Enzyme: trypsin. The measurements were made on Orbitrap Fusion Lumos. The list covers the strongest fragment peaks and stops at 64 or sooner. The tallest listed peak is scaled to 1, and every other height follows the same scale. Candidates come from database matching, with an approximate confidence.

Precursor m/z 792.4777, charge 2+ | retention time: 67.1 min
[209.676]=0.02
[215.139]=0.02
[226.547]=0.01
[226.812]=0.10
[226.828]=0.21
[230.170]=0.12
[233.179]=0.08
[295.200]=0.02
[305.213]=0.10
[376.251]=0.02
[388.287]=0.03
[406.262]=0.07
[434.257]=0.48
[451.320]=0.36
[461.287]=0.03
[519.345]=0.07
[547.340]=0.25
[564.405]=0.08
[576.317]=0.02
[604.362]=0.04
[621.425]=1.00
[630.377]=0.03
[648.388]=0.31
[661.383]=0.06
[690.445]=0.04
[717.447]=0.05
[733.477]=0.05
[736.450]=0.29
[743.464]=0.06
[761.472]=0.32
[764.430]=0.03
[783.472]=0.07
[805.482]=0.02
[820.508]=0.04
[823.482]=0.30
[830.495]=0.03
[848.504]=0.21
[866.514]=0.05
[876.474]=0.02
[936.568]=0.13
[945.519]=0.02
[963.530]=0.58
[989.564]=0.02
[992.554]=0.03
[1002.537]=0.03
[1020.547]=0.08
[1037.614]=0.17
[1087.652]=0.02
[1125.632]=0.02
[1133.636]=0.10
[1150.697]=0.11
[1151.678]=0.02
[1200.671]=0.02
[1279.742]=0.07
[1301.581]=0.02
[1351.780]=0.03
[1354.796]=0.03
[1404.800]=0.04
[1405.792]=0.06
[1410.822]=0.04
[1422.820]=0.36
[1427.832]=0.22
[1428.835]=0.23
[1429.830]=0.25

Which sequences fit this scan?
(tmtpro)-EITLSN(deam)GLK(tmtpro)
Conf.: 99%
Next best: none

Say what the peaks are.
215.139: int(IT)
305.213: intact tag
406.262: a1
434.257: b1
451.320: y1
519.345: a2
547.340: b2
564.405: y2
621.425: y3
630.377: b3-H2O
648.388: b3
733.477: a4
736.450: y4
743.464: b4-H2O
761.472: b4
783.472: parent-H2O(2+)
820.508: a5
823.482: y5
830.495: b5-H2O
848.504: b5
936.568: y6
945.519: b6-H2O
963.530: b6
992.554: a7
1002.537: b7-H2O
1020.547: b7
1037.614: y7
1133.636: b8
1150.697: y8

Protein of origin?
Peptidase, M16 family (Bd1078, Q6MNZ4), residues 51 to 59.

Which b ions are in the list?
b1, b2, b3, b4, b5, b6, b7 and b8.

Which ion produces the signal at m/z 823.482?
The ion observed at m/z 823.482 is y5. It represents the last 5 residues (SNGLK), charge 1+.

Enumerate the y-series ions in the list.
y1, y2, y3, y4, y5, y6, y7 and y8.